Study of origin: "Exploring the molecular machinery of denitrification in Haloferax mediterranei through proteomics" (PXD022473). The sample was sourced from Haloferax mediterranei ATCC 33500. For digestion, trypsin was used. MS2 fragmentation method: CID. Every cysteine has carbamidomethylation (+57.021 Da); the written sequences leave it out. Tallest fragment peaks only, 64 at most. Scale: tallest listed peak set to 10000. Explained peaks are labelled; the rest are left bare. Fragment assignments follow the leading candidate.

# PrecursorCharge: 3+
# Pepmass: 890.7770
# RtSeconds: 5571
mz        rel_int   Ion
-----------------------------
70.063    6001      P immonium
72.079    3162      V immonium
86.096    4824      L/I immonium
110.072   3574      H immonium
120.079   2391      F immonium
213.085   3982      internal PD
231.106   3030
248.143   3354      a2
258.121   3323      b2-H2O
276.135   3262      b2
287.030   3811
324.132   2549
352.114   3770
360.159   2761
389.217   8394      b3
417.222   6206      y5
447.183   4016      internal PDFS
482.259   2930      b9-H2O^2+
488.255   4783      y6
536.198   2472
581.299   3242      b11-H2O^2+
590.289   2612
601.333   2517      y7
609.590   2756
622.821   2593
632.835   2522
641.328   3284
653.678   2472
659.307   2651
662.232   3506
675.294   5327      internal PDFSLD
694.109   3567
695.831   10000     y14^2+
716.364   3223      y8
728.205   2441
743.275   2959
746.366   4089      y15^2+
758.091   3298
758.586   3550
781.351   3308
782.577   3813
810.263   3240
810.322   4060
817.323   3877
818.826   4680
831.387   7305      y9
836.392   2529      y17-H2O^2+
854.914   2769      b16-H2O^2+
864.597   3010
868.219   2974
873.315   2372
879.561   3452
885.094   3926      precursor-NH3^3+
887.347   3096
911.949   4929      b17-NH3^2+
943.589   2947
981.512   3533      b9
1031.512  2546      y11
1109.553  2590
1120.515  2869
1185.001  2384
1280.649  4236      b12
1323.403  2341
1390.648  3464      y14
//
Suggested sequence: QFIVLGHDAPTTPDFSLDDIAGGAGR [highly likely, 90%]
Mods: none | Elemental formula: C118H180N32O39 | Explained intensity: 54% | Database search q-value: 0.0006 | Protein match: tRNA (pseudouridine(54)-N(1))-methyltransferase (trmY, I3R6B4) | Organism: Haloferax mediterranei | Order not fixed by the main ion series: Q1-F2, V4-A9, P10-T11, P13-F15, S16-L17, G22-R26